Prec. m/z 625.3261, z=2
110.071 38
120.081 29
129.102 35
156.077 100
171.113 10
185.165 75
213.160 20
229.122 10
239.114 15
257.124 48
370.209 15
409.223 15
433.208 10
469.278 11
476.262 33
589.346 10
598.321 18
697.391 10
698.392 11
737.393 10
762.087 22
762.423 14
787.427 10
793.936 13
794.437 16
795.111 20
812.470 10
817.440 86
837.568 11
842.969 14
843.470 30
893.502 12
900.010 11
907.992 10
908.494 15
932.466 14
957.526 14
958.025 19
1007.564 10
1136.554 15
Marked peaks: 476.262 (y4) | 589.346 (y5) | 817.440 (y7) | 409.223 (y7^2) | 932.466 (y8) | 1136.554 (y10) | 171.113 (b2) | 433.208 (b4) | 120.081 (imm F)
Possible identities: {"IGFDPMLPGFR": "99%"}
Calculated mass: 1248.6325 Da | Precursor error: +4.1 ppm | Matched intensity: 25% | Bonds covered: 6 of 10 | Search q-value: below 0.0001 | Protein match: Acetylornithine and succinylornithine aminotransferase (Amuc_0872, B2UQH0) | Residues: 158-168 | Organism: Akkermansia muciniphila | Precursor neutral mass: 1248.638 Da | Order taken from the database: P5-M6, P8-R11
Looks chimeric with: IVETRPLSKLKCWELVEVLTH, charge 4, m/z 624.11; its peaks: 156.077 (y1) | 213.160 (b2) | 257.124 (y2) | 370.209 (y3) | 469.278 (y4) | 598.321 (y5) | 697.391 (y6)

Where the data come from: This one is from Akkermansia muciniphila ATCC BAA-835. Recorded for this sample: strain: MucT (ATCC BAA-835); material: cells; medium: basal medium; treatment: vehicle control; time: 21 h. Proteolysis was carried out with trypsin. Acquisition: HCD on Orbitrap Exploris 480.